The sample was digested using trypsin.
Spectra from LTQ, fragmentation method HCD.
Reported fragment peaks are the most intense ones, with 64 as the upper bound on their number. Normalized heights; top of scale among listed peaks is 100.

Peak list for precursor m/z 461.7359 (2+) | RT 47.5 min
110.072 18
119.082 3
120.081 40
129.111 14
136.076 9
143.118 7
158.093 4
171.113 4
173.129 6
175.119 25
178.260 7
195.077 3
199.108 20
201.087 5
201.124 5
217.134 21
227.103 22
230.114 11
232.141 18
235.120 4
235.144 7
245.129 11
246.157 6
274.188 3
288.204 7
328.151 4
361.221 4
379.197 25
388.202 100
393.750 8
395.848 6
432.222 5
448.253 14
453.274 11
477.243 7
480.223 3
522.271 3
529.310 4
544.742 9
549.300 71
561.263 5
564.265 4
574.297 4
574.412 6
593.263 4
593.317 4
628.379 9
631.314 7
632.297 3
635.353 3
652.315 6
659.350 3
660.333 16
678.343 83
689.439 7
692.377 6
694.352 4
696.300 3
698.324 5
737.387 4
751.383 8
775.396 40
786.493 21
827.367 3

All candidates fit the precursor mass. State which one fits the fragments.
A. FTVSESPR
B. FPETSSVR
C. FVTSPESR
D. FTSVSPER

Candidate B: FPETSSVR. How many b and y ions does each candidate match? 4 for A, 9 for B, 3 for C and 3 for D.

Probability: 99%
Fragment assignments:
ion	m/z
y1	175.119
y2	274.188
y3	361.221
y4	448.253
y5	549.300
y6	678.343
y7	775.396
y7^2	388.202
b2	245.129
y1-17	158.093
y6-18	660.333
y7-18^2	379.197
a2	217.134
int(PE-28)	199.108
int(PE)	227.103
int(PET)	328.151
imm(F)	120.081
Probably mixed in: ISPFNEHEGEAR, charge 3, m/z 462.55; its peaks: b2 201.124, y2 246.157, y4 432.222, y5 561.263, y6 698.324, y7 827.367